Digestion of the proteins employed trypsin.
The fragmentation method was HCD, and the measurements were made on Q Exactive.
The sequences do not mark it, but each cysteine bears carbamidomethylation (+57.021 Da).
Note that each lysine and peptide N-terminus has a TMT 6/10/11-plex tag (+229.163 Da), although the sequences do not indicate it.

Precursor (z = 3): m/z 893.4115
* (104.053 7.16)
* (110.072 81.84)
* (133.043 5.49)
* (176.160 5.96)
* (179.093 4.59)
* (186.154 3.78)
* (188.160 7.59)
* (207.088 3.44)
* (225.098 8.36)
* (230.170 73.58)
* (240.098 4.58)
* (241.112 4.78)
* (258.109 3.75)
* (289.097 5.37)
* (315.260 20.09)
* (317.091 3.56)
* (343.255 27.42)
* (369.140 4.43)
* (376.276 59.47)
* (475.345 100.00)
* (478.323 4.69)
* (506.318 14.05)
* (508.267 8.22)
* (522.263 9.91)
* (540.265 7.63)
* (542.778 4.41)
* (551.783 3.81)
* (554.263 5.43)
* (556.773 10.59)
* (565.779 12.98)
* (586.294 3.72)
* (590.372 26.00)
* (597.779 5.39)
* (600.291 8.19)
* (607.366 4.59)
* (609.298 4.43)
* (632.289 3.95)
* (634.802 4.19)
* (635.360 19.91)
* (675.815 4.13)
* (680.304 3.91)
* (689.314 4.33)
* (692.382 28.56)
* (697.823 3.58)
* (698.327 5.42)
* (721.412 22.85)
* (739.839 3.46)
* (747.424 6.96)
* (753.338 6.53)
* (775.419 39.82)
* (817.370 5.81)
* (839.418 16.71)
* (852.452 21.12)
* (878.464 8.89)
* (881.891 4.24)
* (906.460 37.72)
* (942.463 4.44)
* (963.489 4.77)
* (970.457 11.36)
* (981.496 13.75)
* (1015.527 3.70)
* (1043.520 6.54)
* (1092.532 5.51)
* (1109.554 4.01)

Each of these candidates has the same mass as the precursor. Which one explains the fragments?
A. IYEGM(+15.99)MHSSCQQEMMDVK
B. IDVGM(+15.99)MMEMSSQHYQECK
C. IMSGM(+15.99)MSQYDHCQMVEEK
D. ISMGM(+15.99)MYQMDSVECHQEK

Option A, IYEGM(+15.99)MHSSCQQEMMDVK. The b and y ion matches total 15 for A, 3 for B, 2 for C and 2 for D.

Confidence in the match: 0.98
Peak identities:
104.053 Imm-M
110.072 Imm-H
133.043 Imm-C(cam)
207.088 int(HS-H2O)
225.098 int(HS)
230.170 intact tag
240.098 int(QE-H2O)
258.109 int(QE)
289.097 int(CQ)
315.260 a1
343.255 b1
376.276 y1
475.345 y2
478.323 a2
506.318 b2
554.263 b7(2+)
590.372 y3
597.779 b8(2+)
607.366 a3
632.289 b9-H2O(2+)
635.360 b3
692.382 b4
721.412 y4
775.419 b5-CH4SO
839.418 b5
852.452 y5
906.460 b6-CH4SO
942.463 a6
963.489 y6-H2O
970.457 b6
981.496 y6
1043.520 b7-CH4SO
1092.532 y7-NH3
1109.554 y7